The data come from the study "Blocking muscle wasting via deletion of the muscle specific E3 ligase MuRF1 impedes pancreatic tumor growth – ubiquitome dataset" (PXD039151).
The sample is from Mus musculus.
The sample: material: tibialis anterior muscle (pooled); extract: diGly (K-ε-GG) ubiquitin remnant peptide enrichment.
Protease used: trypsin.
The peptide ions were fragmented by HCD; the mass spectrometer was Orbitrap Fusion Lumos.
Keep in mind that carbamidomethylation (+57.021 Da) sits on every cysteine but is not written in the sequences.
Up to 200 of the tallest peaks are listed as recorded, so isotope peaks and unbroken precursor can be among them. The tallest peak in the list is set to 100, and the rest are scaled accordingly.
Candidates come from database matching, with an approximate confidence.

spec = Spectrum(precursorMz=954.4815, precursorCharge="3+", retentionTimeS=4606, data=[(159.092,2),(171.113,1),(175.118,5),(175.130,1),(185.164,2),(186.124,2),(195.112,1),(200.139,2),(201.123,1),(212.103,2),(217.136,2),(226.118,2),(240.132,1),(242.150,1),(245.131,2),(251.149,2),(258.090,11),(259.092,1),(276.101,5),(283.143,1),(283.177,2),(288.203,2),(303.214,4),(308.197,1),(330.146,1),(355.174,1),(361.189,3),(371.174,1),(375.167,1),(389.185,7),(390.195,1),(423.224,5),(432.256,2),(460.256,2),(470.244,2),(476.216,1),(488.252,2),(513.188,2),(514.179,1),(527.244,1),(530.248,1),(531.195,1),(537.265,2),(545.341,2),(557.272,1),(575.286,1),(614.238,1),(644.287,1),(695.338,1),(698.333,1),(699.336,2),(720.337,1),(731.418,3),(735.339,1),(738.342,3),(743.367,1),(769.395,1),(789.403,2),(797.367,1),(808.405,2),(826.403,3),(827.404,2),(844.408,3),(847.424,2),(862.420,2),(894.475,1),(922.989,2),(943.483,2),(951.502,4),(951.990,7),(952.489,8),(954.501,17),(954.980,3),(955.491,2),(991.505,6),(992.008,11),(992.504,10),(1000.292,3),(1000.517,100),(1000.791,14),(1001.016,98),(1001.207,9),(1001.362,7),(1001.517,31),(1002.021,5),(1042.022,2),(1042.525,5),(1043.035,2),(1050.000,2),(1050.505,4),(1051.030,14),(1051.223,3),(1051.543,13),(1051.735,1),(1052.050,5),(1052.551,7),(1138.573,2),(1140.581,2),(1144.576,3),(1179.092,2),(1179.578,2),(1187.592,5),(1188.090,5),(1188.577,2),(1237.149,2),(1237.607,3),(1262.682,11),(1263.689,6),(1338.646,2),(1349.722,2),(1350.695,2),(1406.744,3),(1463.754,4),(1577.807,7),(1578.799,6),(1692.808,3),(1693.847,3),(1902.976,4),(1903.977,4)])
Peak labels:
159.09,imm W
175.12,y1
195.11,int PP
217.14,int ML-CO
245.13,int ML
258.09,b3-H2O
259.09,b3-H2O isotope
276.10,b3
303.21,y2
308.20,int PPL
361.19,a4
371.17,b4-H2O
375.17,int SWT
389.19,b4
423.22,int PPLD
432.26,y3
460.26,a5
470.24,b5-H2O
488.25,b5
537.27,int PPLDN
545.34,y4
557.27,b6-H2O
575.29,b6
731.42,y5
743.37,b7-H2O
789.40,y14++
844.41,b8-H2O
862.42,b8
894.48,y6
943.48,y17-NH3++
951.50,y7
951.99,y17++
952.49,y17++ isotope
991.51,y18-H2O++
992.01,y18-NH3++
992.50,y18-NH3++ isotope
1000.52,y18++
1001.02,y18++ isotope
1001.52,y18++ 2nd isotope
1002.02,y18++ 3rd isotope
1042.02,y19-H2O++
1042.53,y19-NH3++
1043.04,y19-NH3++ isotope
1051.03,y19++
1179.09,y21-NH3++
1187.59,y21++
1188.09,y21++ isotope
1262.68,y10
1263.69,y10 isotope
1349.72,y11
1350.70,y24-NH3++
1406.74,y12
1463.75,y13
1577.81,y14
1578.80,y14 isotope
1692.81,y15
1902.98,y17
1903.98,y17 isotope
Putative IDs: {"GSMLVSWTPPLDNGGSPITGYWLEKR": 0.99}
PTMs: none; Molecular formula: C130H197N33O38S; Calculated monoisotopic mass: 2860.4218 Da; Explained intensity: 73%; Bond coverage: 20 of 25; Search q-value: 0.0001; Taxon: Mus musculus; Stretches of unproven order: G1-M3, P10-L11, P17-T19